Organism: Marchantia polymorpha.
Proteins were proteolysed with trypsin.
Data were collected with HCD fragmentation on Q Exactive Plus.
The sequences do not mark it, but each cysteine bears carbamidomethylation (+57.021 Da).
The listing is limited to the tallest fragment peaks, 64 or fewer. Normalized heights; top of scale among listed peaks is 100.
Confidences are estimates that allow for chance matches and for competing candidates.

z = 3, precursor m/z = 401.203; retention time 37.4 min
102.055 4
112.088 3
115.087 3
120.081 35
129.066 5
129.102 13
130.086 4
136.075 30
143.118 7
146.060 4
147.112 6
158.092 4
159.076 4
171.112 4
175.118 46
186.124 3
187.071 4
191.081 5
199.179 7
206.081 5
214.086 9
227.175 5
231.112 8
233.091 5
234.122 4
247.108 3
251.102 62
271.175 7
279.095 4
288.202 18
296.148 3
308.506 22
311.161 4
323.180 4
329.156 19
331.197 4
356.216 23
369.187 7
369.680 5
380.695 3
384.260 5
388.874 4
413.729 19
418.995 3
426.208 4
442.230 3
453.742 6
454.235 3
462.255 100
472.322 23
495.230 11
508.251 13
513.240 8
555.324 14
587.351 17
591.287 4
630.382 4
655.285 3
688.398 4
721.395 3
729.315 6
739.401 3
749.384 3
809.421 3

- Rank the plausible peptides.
  1. DYPDRPPSVR (almost certain)

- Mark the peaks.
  [(462.255, "y8²⁺"), (251.102, "a2"), (175.118, "y1"), (136.075, "imm(Y)"), (356.216, "y6²⁺"), (308.506, "y8³⁺"), (413.729, "y7²⁺"), (555.324, "y5"), (369.187, "int PDR"), (453.742, "y8-NH3²⁺"), (158.092, "y1-NH3"), (279.095, "b2"), (112.088, "imm(R-NH3)"), (809.421, "y7-NH3")]
Apparently also in the isolation window: GRDPSTDALLR, charge 3, m/z 400.88; its peaks: y2 288.202, b3 329.156, b4 426.208, y4 472.322, b5 513.240, y5 587.351, y6 688.398, b7 729.315